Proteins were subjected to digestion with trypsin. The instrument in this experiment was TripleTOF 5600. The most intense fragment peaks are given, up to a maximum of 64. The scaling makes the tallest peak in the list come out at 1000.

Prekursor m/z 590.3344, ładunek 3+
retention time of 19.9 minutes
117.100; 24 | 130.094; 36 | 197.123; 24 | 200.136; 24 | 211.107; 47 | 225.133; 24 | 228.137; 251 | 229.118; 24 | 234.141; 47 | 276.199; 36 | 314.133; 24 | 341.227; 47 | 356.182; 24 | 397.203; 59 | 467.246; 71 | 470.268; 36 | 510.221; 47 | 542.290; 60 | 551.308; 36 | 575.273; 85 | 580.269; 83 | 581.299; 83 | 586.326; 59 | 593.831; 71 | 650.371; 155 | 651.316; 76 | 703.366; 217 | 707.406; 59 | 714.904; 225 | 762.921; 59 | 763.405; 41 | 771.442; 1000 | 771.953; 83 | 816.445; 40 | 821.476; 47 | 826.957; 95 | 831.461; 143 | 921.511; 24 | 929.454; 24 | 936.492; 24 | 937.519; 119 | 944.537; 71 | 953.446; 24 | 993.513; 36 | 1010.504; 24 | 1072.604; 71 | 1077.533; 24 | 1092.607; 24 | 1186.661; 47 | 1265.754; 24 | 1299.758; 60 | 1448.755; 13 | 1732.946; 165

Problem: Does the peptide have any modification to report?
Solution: No, nothing to report.

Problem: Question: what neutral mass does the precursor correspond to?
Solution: (m/z − 1.00728) × 3 = 1767.981 Da.

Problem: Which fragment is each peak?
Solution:
  703.366 y(6)
  831.461 y(7)
  944.537 y(8)
  1072.604 y(9)
  1186.661 y(10)
  593.831 y(10)++
  1299.758 y(11)
  650.371 y(11)++
  714.904 y(12)++
  771.442 y(13)++
  228.137 b(2)
  470.268 b(4)
  762.921 y(13)-NH3++
  826.957 y(14)-NH3++
  211.107 b(2)-NH3
  921.511 b(8)-NH3
  1448.755 b(13)-H2O
  200.136 a(2)
  229.118 internal-EV

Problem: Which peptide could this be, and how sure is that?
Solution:
* VQLELNQIKGEVDRK (near certain, 99%)

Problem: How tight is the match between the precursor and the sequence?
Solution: Expected m/z 590.3354; deviation -1.7 ppm.

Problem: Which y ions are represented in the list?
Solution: y6, y7, y8, y9, y10, y11, y12 and y13.